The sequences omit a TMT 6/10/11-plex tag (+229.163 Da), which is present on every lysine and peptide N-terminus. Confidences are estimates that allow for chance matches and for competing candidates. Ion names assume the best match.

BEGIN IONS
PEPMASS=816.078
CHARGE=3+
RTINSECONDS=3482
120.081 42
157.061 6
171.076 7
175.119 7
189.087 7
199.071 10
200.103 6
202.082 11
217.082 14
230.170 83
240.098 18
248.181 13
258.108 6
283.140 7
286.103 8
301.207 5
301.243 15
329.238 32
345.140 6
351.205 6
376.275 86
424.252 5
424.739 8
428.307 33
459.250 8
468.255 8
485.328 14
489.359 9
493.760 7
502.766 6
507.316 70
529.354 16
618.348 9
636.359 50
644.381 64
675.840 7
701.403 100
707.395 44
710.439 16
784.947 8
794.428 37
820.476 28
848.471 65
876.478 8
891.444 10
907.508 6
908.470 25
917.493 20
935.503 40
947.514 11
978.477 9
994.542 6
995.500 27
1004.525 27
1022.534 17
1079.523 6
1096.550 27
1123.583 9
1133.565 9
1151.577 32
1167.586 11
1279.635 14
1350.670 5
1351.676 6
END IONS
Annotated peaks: 376.275: y1 +K | 507.316: y2 +M | 636.359: y3 +E | 707.395: y4 +A | 794.428: y5 +S | 908.470: y6 +N | 995.500: y7 +S | 1096.550: y8 +T | 1167.586: y9 +A | 329.238: b1 +V | 428.307: b2 +V | 529.354: b3 +T | 644.381: b4 +D | 701.403: b5 +G | 848.471: b6 +F | 935.503: b7 +S | 1022.534: b8 +S | 1151.577: b9 +E | 1279.635: b10 +Q | 1350.670: b11 +A | 618.348: y3-18 | 891.444: y6-17 | 978.477: y7-17 | 1079.523: y8-17 | 917.493: b7-18 | 1004.525: b8-18 | 1133.565: b9-18 | 301.243: a1 | 820.476: a6 | 907.508: a7 | 994.542: a8 | 1123.583: a9 | 171.076: int TS-18 | 189.087: int TS | 199.071: int TD-18 | 200.103: int QA | 202.082: int SN | 217.082: int TD | 240.098: int EQ-18 | 258.108: int EQ | 345.140: int SEQ | 120.081: imm(F) | 230.170: cleaved tag | 1351.676: b11 M+1
ID: VVTDGFSSEQATSNSAEMK, 99%
Modifications: only the fixed ones | Formula: C97[13C]8H170N24[15N]2O38S | Theoretical neutral mass: 2445.2099 Da | Bond coverage: 18 of 18 | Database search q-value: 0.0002 | Species: Drosophila melanogaster | Precursor neutral mass: 2445.212 Da

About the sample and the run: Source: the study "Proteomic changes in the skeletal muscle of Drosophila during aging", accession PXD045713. Biological source: Drosophila melanogaster. Experimental condition: run type: fraction series; strain: w1118; material: thorax (skeletal muscle), male; mixed conditions: age 1 week and 8 weeks; fraction: 12. Digestion: trypsin. Mass spectrometer Orbitrap Fusion, fragmentation HCD.